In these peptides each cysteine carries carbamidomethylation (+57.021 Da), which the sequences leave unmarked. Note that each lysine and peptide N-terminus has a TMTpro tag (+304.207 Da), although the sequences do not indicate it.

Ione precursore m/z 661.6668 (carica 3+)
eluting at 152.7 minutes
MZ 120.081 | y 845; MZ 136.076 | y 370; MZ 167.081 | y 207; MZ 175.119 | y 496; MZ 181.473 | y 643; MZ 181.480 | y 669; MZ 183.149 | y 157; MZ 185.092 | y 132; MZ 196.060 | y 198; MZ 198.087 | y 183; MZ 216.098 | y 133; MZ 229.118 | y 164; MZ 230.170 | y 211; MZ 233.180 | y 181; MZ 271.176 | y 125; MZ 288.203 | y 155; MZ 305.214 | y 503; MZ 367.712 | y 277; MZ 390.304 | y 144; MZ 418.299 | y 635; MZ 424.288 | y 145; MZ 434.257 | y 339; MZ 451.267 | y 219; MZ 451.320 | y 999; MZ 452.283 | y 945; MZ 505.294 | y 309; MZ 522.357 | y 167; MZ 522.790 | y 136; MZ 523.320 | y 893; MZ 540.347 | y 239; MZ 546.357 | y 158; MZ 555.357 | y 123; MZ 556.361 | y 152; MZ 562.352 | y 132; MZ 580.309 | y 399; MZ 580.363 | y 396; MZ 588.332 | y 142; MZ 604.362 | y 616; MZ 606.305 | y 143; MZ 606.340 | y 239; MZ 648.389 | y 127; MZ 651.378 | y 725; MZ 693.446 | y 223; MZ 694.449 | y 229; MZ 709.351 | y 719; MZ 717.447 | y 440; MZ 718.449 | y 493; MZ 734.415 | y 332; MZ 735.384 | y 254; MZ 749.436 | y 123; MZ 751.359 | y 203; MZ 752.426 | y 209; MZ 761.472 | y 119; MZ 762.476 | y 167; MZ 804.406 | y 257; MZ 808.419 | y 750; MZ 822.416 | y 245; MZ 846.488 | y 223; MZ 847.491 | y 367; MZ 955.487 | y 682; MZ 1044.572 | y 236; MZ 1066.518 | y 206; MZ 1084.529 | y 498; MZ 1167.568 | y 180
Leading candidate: FAQTM[+15.9949]EFVEEYLR [very high, 99%]
Mods: oxidation on M5
Calculated monoisotopic mass: 1981.9780 Da
Precursor mass error: +0.3 ppm
Backbone bonds with an ion: 12 of 12
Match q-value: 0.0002
Peak identities: [(175.12, "y1"), (288.20, "y2"), (451.27, "y3"), (580.31, "y4"), (709.35, "y5"), (808.42, "y6"), (955.49, "y7"), (1084.53, "y8"), (452.28, "b1"), (523.32, "b2"), (651.38, "b3"), (752.43, "b4"), (271.18, "y2-NH3"), (1066.52, "y8-H2O"), (1167.57, "y9-CH4SO"), (734.42, "b4-H2O"), (424.29, "a1"), (229.12, "VE internal"), (120.08, "Imm-F"), (136.08, "Imm-Y"), (305.21, "intact tag")]
Probable co-eluting peptide: IGELEQSLLLEK (3+), giving y1 451.32, y2 580.36, b3 604.36, y3 693.45, b4 717.45, b5 846.49

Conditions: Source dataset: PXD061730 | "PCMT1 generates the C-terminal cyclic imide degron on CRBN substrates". Species listed for the study: Homo sapiens and Mus musculus. Recorded for this sample: run type: fraction series; material: hippocampus; tmt channels: wild type and Crbn knockout mice (4 each); fraction: 10. The proteins had been digested by trypsin. Instrument and fragmentation method: Orbitrap Eclipse, HCD.